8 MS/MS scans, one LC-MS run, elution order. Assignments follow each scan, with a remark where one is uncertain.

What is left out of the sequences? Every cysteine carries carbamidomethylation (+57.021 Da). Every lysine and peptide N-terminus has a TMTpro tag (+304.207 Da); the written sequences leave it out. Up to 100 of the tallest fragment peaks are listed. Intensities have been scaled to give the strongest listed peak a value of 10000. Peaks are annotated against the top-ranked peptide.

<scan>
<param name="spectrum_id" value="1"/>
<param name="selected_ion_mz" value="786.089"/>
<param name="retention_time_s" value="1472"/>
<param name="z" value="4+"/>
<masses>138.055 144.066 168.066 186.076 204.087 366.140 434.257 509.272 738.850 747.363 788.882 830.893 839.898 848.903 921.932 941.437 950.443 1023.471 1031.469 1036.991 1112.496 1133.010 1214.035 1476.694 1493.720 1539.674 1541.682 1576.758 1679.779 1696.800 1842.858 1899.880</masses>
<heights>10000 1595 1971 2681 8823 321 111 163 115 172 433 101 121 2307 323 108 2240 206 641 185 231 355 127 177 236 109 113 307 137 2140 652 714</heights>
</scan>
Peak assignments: no assignments
Rank 1: not identified
Observed mass: 3140.327 Da

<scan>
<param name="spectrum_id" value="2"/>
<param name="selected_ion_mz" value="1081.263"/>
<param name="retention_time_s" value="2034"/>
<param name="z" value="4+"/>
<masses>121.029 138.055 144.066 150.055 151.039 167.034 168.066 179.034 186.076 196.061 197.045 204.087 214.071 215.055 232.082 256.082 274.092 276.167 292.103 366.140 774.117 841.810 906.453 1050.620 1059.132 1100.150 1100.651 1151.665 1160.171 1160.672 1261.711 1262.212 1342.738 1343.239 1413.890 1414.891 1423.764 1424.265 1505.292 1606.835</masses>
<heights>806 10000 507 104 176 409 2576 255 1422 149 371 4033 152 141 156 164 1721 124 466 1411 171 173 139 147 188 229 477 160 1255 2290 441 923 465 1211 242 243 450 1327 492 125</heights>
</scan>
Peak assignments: 138.055 (HexNAc fragment), 144.066 (HexNAc fragment), 168.066 (HexNAc-2H2O), 186.076 (HexNAc-H2O), 204.087 (HexNAc), 274.092 (NeuAc-H2O), 276.167 (y2), 292.103 (NeuAc), 366.140 (HexHexNAc), 1160.171 (Y1 2+), 1160.672 (Y1 2+ isotope), 1261.711 (Y2 2+), 1262.212 (Y2 2+ isotope), 1342.738 (Y3 2+), 1343.239 (Y3 2+ isotope), 1413.890 (b4), 1414.891 (b4 isotope), 1423.764 (Y4 2+), 1424.265 (Y4 2+ isotope)
Rank 1: KKEDALN(HexNAc4Hex5NeuAc2)ETR via the M+1 peak, probability 0.90
Elemental formula: C157[13C]21H297N25[15N]6O89
Calculated monoisotopic mass: 4320.0194 Da
Observed mass: 4321.023 Da (M+1 peak)
Order not fixed by the main ion series: K1-D4, A5-E8, T9-R10

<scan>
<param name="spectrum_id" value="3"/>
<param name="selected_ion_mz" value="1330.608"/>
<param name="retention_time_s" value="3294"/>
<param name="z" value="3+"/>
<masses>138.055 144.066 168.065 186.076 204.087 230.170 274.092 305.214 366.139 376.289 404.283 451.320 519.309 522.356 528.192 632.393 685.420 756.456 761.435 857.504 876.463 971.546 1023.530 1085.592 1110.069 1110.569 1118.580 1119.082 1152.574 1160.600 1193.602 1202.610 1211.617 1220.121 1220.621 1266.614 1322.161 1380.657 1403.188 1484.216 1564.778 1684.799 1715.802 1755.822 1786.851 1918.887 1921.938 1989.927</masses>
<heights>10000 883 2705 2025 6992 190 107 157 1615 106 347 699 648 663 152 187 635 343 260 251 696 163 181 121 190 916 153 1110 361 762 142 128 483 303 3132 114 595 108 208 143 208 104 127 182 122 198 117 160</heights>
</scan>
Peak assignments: 138.055 (HexNAc fragment), 144.066 (HexNAc fragment), 168.065 (HexNAc-2H2O), 186.076 (HexNAc-H2O), 204.087 (HexNAc), 305.214 (cleaved tag), 366.139 (HexHexNAc), 376.289 (a1), 404.283 (b1), 451.320 (y1), 519.309 (b2), 522.356 (y2), 528.192 (Hex2HexNAc), 632.393 (b3), 685.420 (y3), 756.456 (y4), 761.435 (b4), 857.504 (y5), 876.463 (b5), 971.546 (y6), 1023.530 (b6), 1085.592 (y7), 1119.082 (Y0 2+), 1152.574 (b7), 1220.621 (Y1 2+), 1266.614 (b8), 1322.161 (Y2 2+), 1380.657 (b9), 1403.188 (Y3 2+), 1484.216 (Y4 2+), 1715.802 (b12), 1786.851 (b13)
Rank 1: VDLEDFENNTAYAK, glycosylated (about 1753 Da of glycan, composition uncertain), probability 0.90
Observed mass: 3988.802 Da

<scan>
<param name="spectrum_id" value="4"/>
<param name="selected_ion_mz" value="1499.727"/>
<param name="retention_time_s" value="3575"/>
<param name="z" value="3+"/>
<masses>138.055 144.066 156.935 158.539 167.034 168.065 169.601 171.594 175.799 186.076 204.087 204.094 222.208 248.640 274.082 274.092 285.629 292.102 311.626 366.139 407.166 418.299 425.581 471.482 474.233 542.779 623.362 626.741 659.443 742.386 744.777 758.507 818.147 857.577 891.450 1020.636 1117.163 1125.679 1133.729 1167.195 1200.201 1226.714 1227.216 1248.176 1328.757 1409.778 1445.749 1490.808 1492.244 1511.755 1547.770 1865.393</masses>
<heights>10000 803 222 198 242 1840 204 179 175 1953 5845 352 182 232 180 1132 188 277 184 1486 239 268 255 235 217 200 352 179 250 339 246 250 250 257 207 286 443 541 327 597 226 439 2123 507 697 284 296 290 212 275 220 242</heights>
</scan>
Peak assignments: 138.055 (HexNAc fragment), 144.066 (HexNAc fragment), 168.065 (HexNAc-2H2O), 186.076 (HexNAc-H2O), 204.087 (HexNAc), 274.092 (NeuAc-H2O), 292.102 (NeuAc), 366.139 (HexHexNAc), 418.299 (b1), 659.443 (b3), 758.507 (b4), 857.577 (b5), 1020.636 (b6), 1125.679 (Y0 2+), 1133.729 (b7), 1227.216 (Y1 2+), 1328.757 (Y2 2+), 1409.778 (Y3 2+), 1490.808 (Y4 2+)
Rank 1: LLQVVYLHSNN(HexNAc5Hex4NeuAc2)ITK via the M+1 peak, probability 0.90
Elemental formula: C177[13C]14H313N29[15N]4O88
Calculated monoisotopic mass: 4495.1383 Da
Observed mass: 4496.159 Da (M+1 peak)
Order not fixed by the main ion series: L2-Q3, H8-K14

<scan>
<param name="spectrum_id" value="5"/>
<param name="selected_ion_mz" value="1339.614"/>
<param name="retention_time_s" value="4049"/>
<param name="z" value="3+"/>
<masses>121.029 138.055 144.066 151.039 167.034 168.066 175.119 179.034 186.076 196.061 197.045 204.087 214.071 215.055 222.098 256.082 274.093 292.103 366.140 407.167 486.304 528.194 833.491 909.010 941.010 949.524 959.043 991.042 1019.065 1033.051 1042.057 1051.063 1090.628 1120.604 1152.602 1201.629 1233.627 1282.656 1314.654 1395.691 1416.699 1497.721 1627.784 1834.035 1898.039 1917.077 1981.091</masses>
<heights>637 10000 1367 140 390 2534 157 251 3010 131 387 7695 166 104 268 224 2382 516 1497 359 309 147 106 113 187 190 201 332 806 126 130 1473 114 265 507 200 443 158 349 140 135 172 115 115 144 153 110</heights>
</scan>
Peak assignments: 138.055 (HexNAc fragment), 144.066 (HexNAc fragment), 168.066 (HexNAc-2H2O), 175.119 (y1), 186.076 (HexNAc-H2O), 204.087 (HexNAc), 274.093 (NeuAc-H2O), 292.103 (NeuAc), 366.140 (HexHexNAc), 486.304 (y4), 528.194 (Hex2HexNAc), 833.491 (y7), 949.524 (Y0 2+), 1051.063 (Y1 2+), 1090.628 (y10), 1152.602 (b8), 1233.627 (Y3 2+), 1314.654 (Y4 2+), 1898.039 (Y0)
Rank 1: M(ox)IEN(HexNAc5Hex5NeuAc1)GSLSFLPTLR via the M+2 peak, probability 0.90
Elemental formula: C159[13C]7H273N25[15N]2O83S
Calculated monoisotopic mass: 4013.7868 Da
Observed mass: 4015.820 Da (M+2 peak)
Order not fixed by the main ion series: M1-N4, G5-L7, F9-L10, P11-L13

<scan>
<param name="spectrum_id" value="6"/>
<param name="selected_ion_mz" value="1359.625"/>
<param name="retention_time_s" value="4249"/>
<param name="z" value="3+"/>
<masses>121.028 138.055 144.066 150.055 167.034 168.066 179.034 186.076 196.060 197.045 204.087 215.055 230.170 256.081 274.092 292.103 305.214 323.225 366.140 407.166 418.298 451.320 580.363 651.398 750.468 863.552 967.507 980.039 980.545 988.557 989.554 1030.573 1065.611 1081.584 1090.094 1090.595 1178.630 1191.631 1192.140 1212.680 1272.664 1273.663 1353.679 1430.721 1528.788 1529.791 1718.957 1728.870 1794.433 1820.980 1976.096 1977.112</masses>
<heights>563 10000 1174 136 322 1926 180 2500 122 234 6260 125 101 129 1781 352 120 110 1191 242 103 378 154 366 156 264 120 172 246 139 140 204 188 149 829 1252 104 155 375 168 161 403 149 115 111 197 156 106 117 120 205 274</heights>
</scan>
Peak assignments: 138.055 (HexNAc fragment), 144.066 (HexNAc fragment), 168.066 (HexNAc-2H2O), 186.076 (HexNAc-H2O), 204.087 (HexNAc), 274.092 (NeuAc-H2O), 292.103 (NeuAc), 305.214 (cleaved tag), 366.140 (HexHexNAc), 451.320 (y1), 580.363 (y2), 651.398 (y3), 750.468 (y4), 863.552 (y5), 988.557 (Y0 2+), 1065.611 (y7), 1090.094 (Y1 2+), 1090.595 (Y1 2+ isotope), 1191.631 (Y2 2+), 1192.140 (Y2 2+ isotope), 1212.680 (y8), 1272.664 (Y3 2+), 1353.679 (Y4 2+), 1976.096 (Y0), 1977.112 (Y0 isotope)
Rank 1: NMTLFSDLVAEK with an N-glycan of about 2101 Da, composition not settled, probability 0.90
Observed mass: 4075.853 Da

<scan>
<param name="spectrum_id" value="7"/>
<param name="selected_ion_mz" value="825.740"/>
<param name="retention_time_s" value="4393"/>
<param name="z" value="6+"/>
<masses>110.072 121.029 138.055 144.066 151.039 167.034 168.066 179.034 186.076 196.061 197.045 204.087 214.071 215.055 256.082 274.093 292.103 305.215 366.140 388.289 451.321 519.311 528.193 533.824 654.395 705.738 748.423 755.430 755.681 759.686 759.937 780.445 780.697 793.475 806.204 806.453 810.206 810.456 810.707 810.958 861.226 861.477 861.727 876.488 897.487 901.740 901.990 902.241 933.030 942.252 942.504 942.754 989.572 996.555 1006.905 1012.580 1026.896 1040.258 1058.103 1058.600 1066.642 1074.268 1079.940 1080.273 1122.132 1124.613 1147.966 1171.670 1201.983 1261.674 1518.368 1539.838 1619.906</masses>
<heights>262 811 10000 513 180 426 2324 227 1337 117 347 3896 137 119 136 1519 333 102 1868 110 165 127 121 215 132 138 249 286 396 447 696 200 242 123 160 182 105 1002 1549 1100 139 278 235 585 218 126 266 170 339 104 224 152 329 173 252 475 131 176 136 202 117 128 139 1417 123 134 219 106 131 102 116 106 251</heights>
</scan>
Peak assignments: 110.072 (Imm-H), 138.055 (HexNAc fragment), 144.066 (HexNAc fragment), 168.066 (HexNAc-2H2O), 186.076 (HexNAc-H2O), 204.087 (HexNAc), 274.093 (NeuAc-H2O), 292.103 (NeuAc), 305.215 (cleaved tag), 366.140 (HexHexNAc), 451.321 (y1), 519.311 (b2), 528.193 (Hex2HexNAc), 533.824 (b4 2+), 654.395 (b6 2+), 705.738 (b13 3+), 748.423 (b14 3+), 759.686 (Y0 4+), 759.937 (Y0 4+ isotope), 793.475 (y4), 810.456 (b9-NH3 2+), 810.958 (b9-NH3 2+ isotope), 861.226 (Y2 4+), 861.477 (Y2 4+ isotope), 861.727 (Y2 4+ 2nd isotope), 876.488 (b10 2+), 901.740 (Y3 4+), 901.990 (Y3 4+ isotope), 902.241 (Y3 4+ 2nd isotope), 933.030 (b11 2+), 942.252 (Y4 4+), 942.504 (Y4 4+ isotope), 942.754 (Y4 4+ 2nd isotope), 989.572 (b12 2+), 1012.580 (Y0 3+), 1058.103 (b13 2+), 1058.600 (y6), 1066.642 (b4), 1080.273 (Y1 3+), 1122.132 (b14 2+), 1147.966 (Y2 3+), 1171.670 (y7), 1201.983 (Y3 3+), 1518.368 (Y0 2+), 1619.906 (b9-NH3)
Rank 1: VDKDLQSLEDILHQVEN(HexNAc4Hex5NeuAc1)K, probability 0.90
Elemental formula: C188[13C]21H345N33[15N]6O95
Calculated monoisotopic mass: 4948.3891 Da
Observed mass: 4948.396 Da
Order not fixed by the main ion series: V1-D2, K3-D4, L5-Q6, S7-D10, V15-N17

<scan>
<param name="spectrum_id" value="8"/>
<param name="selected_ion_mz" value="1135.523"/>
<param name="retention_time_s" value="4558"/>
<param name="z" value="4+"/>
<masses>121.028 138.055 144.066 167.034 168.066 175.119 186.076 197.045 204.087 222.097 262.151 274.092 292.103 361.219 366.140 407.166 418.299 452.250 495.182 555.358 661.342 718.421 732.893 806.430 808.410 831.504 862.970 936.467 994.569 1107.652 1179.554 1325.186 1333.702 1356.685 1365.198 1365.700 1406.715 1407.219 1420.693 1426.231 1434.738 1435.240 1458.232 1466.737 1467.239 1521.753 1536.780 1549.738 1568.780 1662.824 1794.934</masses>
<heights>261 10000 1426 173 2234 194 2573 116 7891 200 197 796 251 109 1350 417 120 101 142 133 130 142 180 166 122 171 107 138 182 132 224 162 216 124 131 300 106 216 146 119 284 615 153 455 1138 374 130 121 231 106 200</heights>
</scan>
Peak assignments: 138.055 (HexNAc fragment), 144.066 (HexNAc fragment), 168.066 (HexNAc-2H2O), 175.119 (y1), 186.076 (HexNAc-H2O), 204.087 (HexNAc), 262.151 (y2), 361.219 (y3), 366.140 (HexHexNAc), 452.250 (b1), 661.342 (y5), 808.410 (y6), 936.467 (y7), 1179.554 (y9), 1365.198 (Y0 2+), 1365.700 (Y0 2+ isotope), 1420.693 (y11), 1466.737 (Y1 2+), 1467.239 (Y1 2+ isotope), 1549.738 (y12), 1662.824 (y13)
Rank 1: M(ox)LNTSSLLEQLNEQFNWVSR plus an N-glycan near 1810 Da; its composition is open, probability 0.90
Observed mass: 4538.063 Da

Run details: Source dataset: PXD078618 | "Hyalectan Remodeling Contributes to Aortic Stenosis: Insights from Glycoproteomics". This one is from Homo sapiens. Glycoproteomic profiling of human aortic valve leaflets to study extracellular matrix and proteoglycan (hyalectan) remodeling in calcific aortic valve disease. Control valves from transplant donors were compared with noncalcified and calcified regions of diseased valves, multiplexed by TMTpro labelling with a pooled reference channel. Peptides were generated by digestion with trypsin. Fragmentation: HCD; instrument: Orbitrap Ascend.